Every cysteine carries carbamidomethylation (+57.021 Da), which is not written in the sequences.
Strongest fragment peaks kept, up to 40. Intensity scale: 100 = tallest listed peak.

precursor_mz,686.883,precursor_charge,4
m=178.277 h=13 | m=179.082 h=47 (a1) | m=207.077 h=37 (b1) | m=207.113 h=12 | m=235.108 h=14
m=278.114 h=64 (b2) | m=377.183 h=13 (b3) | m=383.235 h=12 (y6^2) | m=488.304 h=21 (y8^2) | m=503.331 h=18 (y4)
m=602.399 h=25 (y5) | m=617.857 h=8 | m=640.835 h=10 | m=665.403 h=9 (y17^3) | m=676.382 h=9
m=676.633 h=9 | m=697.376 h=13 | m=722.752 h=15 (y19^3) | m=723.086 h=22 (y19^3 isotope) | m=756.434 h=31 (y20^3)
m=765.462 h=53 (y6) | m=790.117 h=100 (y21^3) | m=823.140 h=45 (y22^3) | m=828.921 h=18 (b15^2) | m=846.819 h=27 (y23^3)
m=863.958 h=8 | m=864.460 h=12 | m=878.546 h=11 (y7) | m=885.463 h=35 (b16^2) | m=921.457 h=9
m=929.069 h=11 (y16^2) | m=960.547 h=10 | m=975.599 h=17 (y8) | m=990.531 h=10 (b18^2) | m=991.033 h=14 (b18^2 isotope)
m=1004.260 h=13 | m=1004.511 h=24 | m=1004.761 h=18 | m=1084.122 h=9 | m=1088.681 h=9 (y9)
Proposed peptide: (carb)-YAVTTGDHGIIRTLDLPIYVTRVK
P(correct): 90%
Could also be: nothing close
Elemental formula: C124H202N34O36
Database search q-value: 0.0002
Order taken from the database: G6-D7, G9-D15, T21-K24

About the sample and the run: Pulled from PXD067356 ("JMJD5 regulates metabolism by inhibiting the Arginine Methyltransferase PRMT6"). Organisms in this study: Homo sapiens and Mus musculus. Conditions of this sample: genotype: JMJD5 wild type. The digestion used trypsin. Recorded with HCD fragmentation (instrument: Orbitrap Fusion Lumos).